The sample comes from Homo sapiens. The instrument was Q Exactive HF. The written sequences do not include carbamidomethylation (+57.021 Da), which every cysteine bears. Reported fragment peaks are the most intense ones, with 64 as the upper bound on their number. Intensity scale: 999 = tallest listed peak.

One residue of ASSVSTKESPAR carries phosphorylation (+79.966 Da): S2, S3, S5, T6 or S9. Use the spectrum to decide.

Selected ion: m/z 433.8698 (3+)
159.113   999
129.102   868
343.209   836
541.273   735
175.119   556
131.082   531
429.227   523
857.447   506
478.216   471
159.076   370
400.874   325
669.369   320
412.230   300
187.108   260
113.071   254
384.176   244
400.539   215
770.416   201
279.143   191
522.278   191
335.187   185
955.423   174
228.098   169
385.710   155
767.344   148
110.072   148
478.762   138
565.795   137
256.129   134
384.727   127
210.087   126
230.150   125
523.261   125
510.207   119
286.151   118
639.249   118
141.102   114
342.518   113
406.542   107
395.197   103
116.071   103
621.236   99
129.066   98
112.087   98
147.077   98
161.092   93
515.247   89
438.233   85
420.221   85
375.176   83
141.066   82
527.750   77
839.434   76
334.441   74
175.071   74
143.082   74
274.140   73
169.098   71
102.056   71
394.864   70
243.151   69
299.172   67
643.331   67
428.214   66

y6 2+ at 384.176, y4 at 510.207 and y6 at 767.344 will fit S9 but will not fit T6. Supporting ion data: y6 2+ at 384.176, y4 at 510.207 and y6 at 767.344. Fit: S9, not S5. Supporting ion data: y6 2+ at 384.176, y8 2+ at 478.216 and y8 at 955.423. Fit: S9, not S3. Position of the modification: S9. Written out: ASSVSTKES[Phospho]PAR.

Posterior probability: 0.99
Labelled peaks: 102.056 imm(E); 112.087 imm(R-NH3); 131.082 a2; 141.066 b2-H2O; 141.102 internal PA-CO; 147.077 internal SS-CO; 159.076 b2; 159.113 internal SV-CO; 169.098 internal PA; 175.071 internal SS; 175.119 y1; 187.108 internal SV; 228.098 b3-H2O; 230.150 internal TK; 256.129 internal SSV-H2O; 274.140 internal SSV; 335.187 y6-H3PO4 2+; 343.209 y3; 384.176 y6 2+; 385.710 y7-H3PO4 2+; 412.230 y4-H3PO4; 429.227 y8-H3PO4 2+; 478.216 y8 2+; 478.762 y9-H3PO4 2+; 510.207 y4; 515.247 b6-H2O; 522.278 y10-H3PO4 2+; 527.750 y9 2+; 541.273 y5-H3PO4; 565.795 y11-H3PO4 2+; 621.236 y5-H2O; 639.249 y5; 669.369 y6-H3PO4; 767.344 y6; 770.416 y7-H3PO4; 857.447 y8-H3PO4; 955.423 y8